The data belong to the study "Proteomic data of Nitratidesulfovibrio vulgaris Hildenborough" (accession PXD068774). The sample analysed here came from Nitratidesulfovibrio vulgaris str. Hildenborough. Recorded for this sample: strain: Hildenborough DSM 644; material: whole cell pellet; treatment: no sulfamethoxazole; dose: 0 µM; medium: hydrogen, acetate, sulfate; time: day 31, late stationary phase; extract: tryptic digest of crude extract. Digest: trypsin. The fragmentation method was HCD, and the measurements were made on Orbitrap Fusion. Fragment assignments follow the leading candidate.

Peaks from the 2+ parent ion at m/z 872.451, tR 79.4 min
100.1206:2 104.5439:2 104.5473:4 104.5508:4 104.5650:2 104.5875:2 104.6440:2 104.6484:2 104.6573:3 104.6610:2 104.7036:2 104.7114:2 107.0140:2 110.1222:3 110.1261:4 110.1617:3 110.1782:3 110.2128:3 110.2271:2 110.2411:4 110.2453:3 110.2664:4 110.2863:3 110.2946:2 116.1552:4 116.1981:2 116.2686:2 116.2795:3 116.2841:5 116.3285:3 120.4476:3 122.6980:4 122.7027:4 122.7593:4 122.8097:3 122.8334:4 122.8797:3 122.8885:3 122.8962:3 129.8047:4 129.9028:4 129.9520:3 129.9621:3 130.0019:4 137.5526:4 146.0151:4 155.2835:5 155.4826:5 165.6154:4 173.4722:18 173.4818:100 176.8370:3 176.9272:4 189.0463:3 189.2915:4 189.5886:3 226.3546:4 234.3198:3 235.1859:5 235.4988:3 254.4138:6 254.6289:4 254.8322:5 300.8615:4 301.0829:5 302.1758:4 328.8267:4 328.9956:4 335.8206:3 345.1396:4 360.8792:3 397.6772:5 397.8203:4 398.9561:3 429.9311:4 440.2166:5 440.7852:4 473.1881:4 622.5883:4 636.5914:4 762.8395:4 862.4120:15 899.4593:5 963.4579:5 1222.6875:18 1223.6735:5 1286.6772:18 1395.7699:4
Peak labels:
345.1396 b4
440.2166 b5-H2O
862.4120 y8
899.4593 y9-CH4SO
963.4579 y9
1286.6772 y12
Interpretation: ADGTLPLLTPM(ox)SEVAGR
How sure: 90%
Mods: oxidation on M11
Monoisotopic mass: 1742.8873 Da
Share of listed intensity explained: 11%
Bonds covered: 4 of 16
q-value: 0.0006
Protein's organism: Nitratidesulfovibrio vulgaris
Neutral mass: 1742.887 Da
Order not fixed by the main ion series: A1-T4, P6-L8, P10-R17